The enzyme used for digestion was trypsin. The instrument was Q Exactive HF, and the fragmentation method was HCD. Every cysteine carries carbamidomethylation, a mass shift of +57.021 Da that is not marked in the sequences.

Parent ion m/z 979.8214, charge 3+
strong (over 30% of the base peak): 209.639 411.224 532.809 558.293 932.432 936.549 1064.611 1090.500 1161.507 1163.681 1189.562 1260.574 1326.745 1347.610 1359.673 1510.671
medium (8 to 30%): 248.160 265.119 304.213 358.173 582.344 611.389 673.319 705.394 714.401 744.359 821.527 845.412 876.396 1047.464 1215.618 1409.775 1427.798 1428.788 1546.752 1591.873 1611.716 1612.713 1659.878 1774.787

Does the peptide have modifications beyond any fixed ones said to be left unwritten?
None to report.

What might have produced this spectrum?
1. LIDRLPLDQVYTYSVNDSTADFYTK (0.99)

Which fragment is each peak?
1161.51 y10
1163.68 b10
1347.61 y12
1064.61 b9
936.55 b8
932.43 y8
532.81 b9^2
1260.57 y11
1326.75 b11
558.29 y4
1510.67 y13
411.22 y3
714.40 b12^2
611.39 b5
705.39 b12-H2O^2
582.34 b10^2
265.12 internal YT
1047.46 y9
1774.79 y15
1409.78 b12-H2O
744.36 y6
248.16 y2
845.41 y7
1427.80 b12
1659.88 b14-H2O
821.53 b7
1611.72 y14
673.32 y5